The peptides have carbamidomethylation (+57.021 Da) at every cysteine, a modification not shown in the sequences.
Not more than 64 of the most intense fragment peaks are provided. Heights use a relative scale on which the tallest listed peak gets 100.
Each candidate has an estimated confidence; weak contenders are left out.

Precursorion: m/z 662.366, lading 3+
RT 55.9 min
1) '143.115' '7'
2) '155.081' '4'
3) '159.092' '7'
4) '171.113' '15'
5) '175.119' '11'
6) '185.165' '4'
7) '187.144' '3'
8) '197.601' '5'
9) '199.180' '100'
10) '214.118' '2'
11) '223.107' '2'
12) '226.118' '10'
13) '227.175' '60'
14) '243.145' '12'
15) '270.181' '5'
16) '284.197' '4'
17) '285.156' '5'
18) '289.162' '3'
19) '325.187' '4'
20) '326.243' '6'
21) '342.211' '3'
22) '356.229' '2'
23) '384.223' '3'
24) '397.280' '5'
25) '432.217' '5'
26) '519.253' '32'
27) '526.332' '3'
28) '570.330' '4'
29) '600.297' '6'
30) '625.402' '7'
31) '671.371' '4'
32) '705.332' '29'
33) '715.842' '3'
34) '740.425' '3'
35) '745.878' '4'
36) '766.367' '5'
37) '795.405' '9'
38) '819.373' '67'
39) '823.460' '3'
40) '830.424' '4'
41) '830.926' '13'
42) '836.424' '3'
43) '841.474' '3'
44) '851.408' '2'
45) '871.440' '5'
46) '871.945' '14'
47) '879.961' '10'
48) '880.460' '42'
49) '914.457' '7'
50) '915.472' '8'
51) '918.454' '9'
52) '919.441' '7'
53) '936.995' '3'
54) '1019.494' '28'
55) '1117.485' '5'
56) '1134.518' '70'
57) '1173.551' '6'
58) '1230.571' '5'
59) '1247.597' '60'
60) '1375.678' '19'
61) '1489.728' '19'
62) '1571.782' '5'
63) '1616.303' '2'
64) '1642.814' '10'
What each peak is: imm(W) = 159.092, int(VA) = 171.113, y1+ = 175.119, a2+ = 199.180, int(VN) = 214.118, b2+ = 227.175, int(NK) = 243.145, int(VAV) = 270.181, int(IVA) = 284.197, int(AVN) = 285.156, b3+ = 326.243, int(VNK) = 342.211, int(NKL) = 356.229, int(VAVN) = 384.223, b4+ = 397.280, y3+ = 432.217, y4+ = 519.253, y5+ = 705.332, y6+ = 819.373, y14++ = 830.424, b15++ = 841.474, y15-NH3++ = 871.440, y15++ = 879.961, y7+ = 918.454, y8+ = 1019.494, y9-NH3+ = 1117.485, y9+ = 1134.518, y10-NH3+ = 1230.571, y10+ = 1247.597, y11+ = 1375.678, y12+ = 1489.728, y13-NH3+ = 1571.782, y14-NH3+ = 1642.814
Plausible peptides:
  IIVAVNKLDTVNWSQER 99%
Calculated monoisotopic mass: 1984.0742 Da | Protein match: Elongation factor 1 alpha-like protein (SMACR_06156, A0A8S8ZEB7) | Taxon: Sordaria macrospora | Measured neutral mass: 1984.076 Da

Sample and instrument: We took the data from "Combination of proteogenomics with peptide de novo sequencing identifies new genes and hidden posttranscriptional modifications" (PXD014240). Sample: Sordaria macrospora. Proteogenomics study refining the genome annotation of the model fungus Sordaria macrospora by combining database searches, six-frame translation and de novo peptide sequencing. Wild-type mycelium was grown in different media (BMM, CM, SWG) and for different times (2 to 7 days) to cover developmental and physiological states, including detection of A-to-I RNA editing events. Sample details: strain: R19027 (wild type); genotype: wild type; genome: PRJNA391581; material: mycelium; time: 7 days; medium: BMM liquid medium; method: trypsin digestion, pH 8. The enzyme used for digestion was trypsin.